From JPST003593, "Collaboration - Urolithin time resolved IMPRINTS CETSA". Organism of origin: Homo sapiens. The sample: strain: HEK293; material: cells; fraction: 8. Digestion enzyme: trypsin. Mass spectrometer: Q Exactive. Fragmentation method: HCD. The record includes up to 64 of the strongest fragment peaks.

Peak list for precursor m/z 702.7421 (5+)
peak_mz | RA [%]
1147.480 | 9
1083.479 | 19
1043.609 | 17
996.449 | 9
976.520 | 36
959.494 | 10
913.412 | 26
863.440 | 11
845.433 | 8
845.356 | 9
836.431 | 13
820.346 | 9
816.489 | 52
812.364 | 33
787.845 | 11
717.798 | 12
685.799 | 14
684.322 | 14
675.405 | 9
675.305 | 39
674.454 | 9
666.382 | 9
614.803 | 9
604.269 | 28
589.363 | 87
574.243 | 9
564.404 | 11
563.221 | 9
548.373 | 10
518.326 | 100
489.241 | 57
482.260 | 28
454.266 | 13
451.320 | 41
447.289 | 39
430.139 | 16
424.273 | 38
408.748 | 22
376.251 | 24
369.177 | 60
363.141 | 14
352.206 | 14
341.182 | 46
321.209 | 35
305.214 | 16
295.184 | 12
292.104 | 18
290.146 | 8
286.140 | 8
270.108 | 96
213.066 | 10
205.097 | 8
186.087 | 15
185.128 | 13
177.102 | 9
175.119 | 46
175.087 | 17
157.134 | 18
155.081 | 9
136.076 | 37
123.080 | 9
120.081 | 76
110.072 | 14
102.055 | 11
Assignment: [TMTpro]-AAAANLC[Carbamidomethyl]PGDVILAIDGFGTESM[Oxidation]THADAQDR as its M+2 isotope [0.99]
Modified residues: a TMTpro tag on the N-terminus, carbamidomethylation on C7 and oxidation on M23 | Elemental formula: C141[13C]7H236N40[15N]2O52S2 | Intensity explained: 69% | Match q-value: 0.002 | Protein match: PDZ and LIM domain protein 3 (PDLIM3, Q53GG5) | Position in protein: 38-68 | Organism: Homo sapiens
Assignments: 102.055 immonium E, 110.072 immonium H, 120.081 immonium F, 155.081 int PG, 157.134 int LA-CO, 175.119 y1, 177.102 int GF-CO, 185.128 int LA, 186.087 int AN, 205.097 int GF, 270.108 int PGD, 286.140 int IDG, 290.146 y2, 305.214 cleaved tag, 369.177 int PGDV, 376.251 b1, 430.139 int C[Carbamidomethyl]PGD, 447.289 b2, 482.260 int PGDVI, 489.241 y4, 518.326 b3, 574.243 y10++, 589.363 b4, 604.269 y5, 675.305 y6, 685.799 y13-CH4SO++, 717.798 y13++, 812.364 y7, 816.489 b6, 913.412 y8, 959.494 b7-NH3, 976.520 b7, 996.449 y9-CH4SO, 1083.479 y10-CH4SO, 1147.480 y10